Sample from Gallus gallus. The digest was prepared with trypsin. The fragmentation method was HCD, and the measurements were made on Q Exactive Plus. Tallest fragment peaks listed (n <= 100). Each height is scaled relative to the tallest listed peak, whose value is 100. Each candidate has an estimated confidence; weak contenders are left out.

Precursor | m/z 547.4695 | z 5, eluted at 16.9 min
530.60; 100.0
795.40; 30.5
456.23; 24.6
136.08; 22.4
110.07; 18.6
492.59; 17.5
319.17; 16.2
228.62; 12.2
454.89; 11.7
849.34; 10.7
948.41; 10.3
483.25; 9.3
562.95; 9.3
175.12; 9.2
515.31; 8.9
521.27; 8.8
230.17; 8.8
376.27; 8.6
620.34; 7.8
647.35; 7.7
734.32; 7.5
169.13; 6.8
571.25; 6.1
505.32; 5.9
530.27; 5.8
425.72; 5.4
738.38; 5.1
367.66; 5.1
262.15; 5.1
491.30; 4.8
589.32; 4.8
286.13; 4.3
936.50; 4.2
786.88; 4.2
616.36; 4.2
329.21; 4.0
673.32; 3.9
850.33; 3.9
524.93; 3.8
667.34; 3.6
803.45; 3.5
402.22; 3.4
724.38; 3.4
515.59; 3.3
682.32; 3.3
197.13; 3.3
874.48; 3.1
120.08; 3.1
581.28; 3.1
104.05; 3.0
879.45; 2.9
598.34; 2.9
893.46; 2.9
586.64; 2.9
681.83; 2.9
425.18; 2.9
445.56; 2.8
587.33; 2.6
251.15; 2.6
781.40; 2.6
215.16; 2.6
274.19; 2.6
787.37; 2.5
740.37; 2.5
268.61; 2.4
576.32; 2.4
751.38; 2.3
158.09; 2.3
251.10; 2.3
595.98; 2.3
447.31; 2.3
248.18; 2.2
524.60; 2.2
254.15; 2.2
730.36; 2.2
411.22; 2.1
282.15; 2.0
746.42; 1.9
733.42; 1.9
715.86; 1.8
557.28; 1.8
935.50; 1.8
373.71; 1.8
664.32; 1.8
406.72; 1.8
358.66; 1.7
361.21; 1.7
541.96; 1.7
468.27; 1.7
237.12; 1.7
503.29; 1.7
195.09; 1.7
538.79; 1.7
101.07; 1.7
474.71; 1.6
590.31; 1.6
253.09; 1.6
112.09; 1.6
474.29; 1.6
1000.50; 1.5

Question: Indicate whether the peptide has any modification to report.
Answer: Yes, a TMT 6/10/11-plex tag on the N-terminus.

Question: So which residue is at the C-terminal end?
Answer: Arginine [R].

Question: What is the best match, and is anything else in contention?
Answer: (+229.16)-RDSFDDRGPSLNPVVDYDHGSR
Estimated confidence: firm
Also possible: -

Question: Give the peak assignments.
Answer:
530.60,b12(3+)
795.40,b12(2+)
456.23,y4
136.08,immonium Y
110.07,immonium H
492.59,b11(3+)
319.17,y3
228.62,y4(2+)
454.89,b10(3+)
849.34,y7
948.41,y8
562.95,b13(3+)
175.12,y1
230.17,whole tag
734.32,y6
169.13,int. PV-CO
571.25,y5
425.72,b5(2+)
738.38,b11(2+)
367.66,y6(2+)
262.15,y2
286.13,y5(2+)
786.88,b12-NH3(2+)
673.32,b10-NH3(2+)
667.34,b16(3+)
197.13,int. PV
120.08,immonium F
581.28,b8-NH3(2+)
893.46,b14(2+)
681.83,b10(2+)
425.18,y7(2+)
251.15,b2(2+)
158.09,y1-NH3
595.98,b14(3+)
411.22,int. PVVD
358.66,y6-H2O(2+)
195.09,int. HG
474.71,y8(2+)
253.09,int. DH
112.09,immonium R-NH3
1000.50,b16(2+)

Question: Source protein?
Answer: Matrin-3 (MATR3, A0A8V0XTL6), residues 181 to 202; number of other genes with the same peptide: 1.

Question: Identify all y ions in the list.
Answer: y1, y2, y3, y4, y5, y6, y7 and y8.

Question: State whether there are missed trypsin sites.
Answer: 2, on the C-terminal side of R1 and R7.